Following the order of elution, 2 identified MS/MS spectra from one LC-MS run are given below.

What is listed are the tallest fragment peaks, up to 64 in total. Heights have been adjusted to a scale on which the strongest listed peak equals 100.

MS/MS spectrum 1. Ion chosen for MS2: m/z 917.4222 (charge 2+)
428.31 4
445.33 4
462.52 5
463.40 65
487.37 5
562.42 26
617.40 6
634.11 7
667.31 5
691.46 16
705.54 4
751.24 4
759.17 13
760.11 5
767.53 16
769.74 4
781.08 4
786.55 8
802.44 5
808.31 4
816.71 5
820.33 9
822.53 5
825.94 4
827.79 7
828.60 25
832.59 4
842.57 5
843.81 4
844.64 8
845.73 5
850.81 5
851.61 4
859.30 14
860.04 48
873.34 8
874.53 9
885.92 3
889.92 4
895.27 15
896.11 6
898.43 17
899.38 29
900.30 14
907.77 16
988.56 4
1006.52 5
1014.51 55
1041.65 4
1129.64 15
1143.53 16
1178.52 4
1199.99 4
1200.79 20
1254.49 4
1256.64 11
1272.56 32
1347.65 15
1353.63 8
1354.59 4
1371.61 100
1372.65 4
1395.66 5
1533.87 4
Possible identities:
1. DGQWFADWHEVPQGR(+6.02) | firm, 99%
Fragment ions: {"y4-H2O": 445.33, "y4": 463.40, "b4": 487.37, "y5": 562.42, "b5-NH3": 617.40, "y6": 691.46, "y12(2+)": 767.53, "b7-H2O": 802.44, "b7": 820.33, "y7": 828.60, "y14(2+)": 860.04, "b8-H2O": 988.56, "b8": 1006.52, "y8": 1014.51, "y9": 1129.64, "b9": 1143.53, "y10": 1200.79, "b10-H2O": 1254.49, "b10": 1272.56, "y11": 1347.65, "b11-H2O": 1353.63, "b11": 1371.61, "b11 iso1": 1372.65, "y12": 1533.87}

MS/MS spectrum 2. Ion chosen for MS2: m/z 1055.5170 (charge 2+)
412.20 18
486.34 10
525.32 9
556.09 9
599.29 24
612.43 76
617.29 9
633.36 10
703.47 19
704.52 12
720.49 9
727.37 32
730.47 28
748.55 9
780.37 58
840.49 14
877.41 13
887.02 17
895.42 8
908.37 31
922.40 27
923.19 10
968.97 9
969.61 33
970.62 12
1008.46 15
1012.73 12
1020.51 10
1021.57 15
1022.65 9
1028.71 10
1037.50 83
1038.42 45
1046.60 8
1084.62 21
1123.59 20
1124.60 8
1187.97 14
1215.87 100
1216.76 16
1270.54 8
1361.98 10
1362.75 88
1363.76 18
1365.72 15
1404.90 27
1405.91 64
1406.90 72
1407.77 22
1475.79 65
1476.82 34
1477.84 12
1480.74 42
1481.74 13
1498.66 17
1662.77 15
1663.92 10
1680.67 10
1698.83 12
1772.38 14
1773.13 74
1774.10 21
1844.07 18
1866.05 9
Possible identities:
1. EHAPSIIFMDEIDSIGSSR(+6.02) | firm, 99%
Fragment ions: {"y4": 412.20, "y5": 525.32, "y6": 612.43, "a7": 720.49, "y7": 727.37, "b7-H2O": 730.47, "b7": 748.55, "y8": 840.49, "y16(2+)": 887.02, "b8": 895.42, "y9": 969.61, "y9 iso1": 970.62, "precursor-H2O(2+)": 1046.60, "y10": 1084.62, "b10-H2O": 1123.59, "y11": 1215.87, "y11 iso1": 1216.76, "b11": 1270.54, "y12": 1362.75, "y12 iso1": 1363.76, "b12-H2O": 1365.72, "y13": 1475.79, "y13 iso1": 1476.82, "b13-H2O": 1480.74, "b13-H2O iso1": 1481.74, "b13": 1498.66, "b15": 1698.83, "y16": 1773.13, "y16 iso1": 1774.10, "y17": 1844.07}

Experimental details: The sample derives from Mus musculus. Sample details: strain: TtT/GF; material: cultured cells; silac mix: vehicle (light) and TGFβ (heavy); fraction: fraction 3. Digested with trypsin. Acquisition instrument: LTQ Orbitrap. Fragment m/z values are accurate only to about 0.5.